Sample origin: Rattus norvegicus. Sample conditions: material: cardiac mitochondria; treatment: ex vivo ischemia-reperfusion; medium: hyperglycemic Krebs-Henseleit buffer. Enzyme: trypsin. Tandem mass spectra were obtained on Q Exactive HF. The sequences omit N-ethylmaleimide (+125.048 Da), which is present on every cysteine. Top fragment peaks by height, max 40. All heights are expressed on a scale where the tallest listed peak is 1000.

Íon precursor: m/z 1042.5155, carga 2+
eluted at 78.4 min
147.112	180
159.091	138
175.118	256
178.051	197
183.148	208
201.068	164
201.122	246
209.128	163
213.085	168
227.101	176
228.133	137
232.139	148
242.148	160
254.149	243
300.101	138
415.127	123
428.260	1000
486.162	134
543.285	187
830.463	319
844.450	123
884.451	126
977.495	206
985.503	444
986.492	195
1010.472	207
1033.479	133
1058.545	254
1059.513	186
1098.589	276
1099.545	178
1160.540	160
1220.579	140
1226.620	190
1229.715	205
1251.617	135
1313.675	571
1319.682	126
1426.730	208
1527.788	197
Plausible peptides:
1. ACADATLSQITNNIDPVGR	0.90
Mods: only the fixed ones | Elemental formula: C86H142N26O32S | Calculated monoisotopic mass: 2083.0004 Da | Precursor mass error: +7.7 ppm | Matched intensity: 44% | Cleavages seen: 11 of 18 | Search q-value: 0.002 | Measured neutral mass: 2083.016 Da
Fragment assignments:
m/z 175.118: y1+
m/z 232.139: y2+
m/z 254.149: int. PVG
m/z 300.101: b2+
m/z 415.127: int. CAD
m/z 428.260: y4+
m/z 486.162: b4+
m/z 543.285: y5+
m/z 884.451: y8+
m/z 985.503: y9+
m/z 1098.589: y10+
m/z 1313.675: y12+
m/z 1527.788: y14+